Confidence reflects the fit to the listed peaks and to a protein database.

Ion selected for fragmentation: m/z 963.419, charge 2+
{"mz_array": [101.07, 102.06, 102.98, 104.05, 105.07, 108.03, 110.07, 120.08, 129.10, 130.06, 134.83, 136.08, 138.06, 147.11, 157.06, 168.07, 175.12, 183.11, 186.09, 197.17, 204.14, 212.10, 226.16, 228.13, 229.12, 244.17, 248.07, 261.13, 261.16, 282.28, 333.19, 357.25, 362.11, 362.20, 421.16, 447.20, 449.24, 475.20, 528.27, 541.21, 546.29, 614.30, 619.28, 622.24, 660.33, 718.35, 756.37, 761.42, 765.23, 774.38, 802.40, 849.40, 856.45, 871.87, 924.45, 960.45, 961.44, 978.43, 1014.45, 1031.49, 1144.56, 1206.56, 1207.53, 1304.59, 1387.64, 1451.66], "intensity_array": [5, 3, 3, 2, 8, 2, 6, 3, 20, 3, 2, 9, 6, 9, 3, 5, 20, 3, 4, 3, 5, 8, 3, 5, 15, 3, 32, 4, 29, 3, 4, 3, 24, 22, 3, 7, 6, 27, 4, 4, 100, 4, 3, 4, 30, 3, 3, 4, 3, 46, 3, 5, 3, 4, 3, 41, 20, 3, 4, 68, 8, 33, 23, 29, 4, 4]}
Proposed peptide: SC[Carbamidomethyl]NLM[Oxidation]C[Carbamidomethyl]LAWNNPSTGGK
Confidence: 0.99
PTMs: carbamidomethylation on C2, oxidation on M5 and carbamidomethylation on C6
Matched intensity: 70%
Backbone bonds with an ion: 15 of 16
Protein match: Clathrin heavy chain (Tb10.70.0830, Q38B01)
Precursor neutral mass: 1924.823 Da
Annotated peaks:
mz,ion
104.05,immonium M
129.10,y1-H2O
147.11,y1
204.14,y2
212.10,internal-NP
228.13,internal-NL
248.07,b2
261.13,internal-LM[Oxidation]
261.16,y3
362.11,b3
362.20,y4
421.16,internal-LM[Oxidation]C[Carbamidomethyl]
447.20,a4
449.24,y5
475.20,b4
528.27,y6-H2O
546.29,y6
622.24,b5
660.33,y7
756.37,y8-H2O
765.23,b6-NH3
774.38,y8
960.45,y9
1014.45,y10-NH3
1031.49,y10
1144.56,y11
1304.59,y12
1387.64,y13-CH4SO
1451.66,y13

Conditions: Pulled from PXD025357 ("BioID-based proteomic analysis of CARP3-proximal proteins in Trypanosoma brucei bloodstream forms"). Species of origin: Trypanosoma brucei. Recorded for this sample: material: cells; time: bloodstream form. The protein sample was treated with trypsin for digestion. Measurements were performed with Q Exactive as the instrument. The peak lists were processed by MaxQuant, which moves fragments of known charge to their 1+ m/z.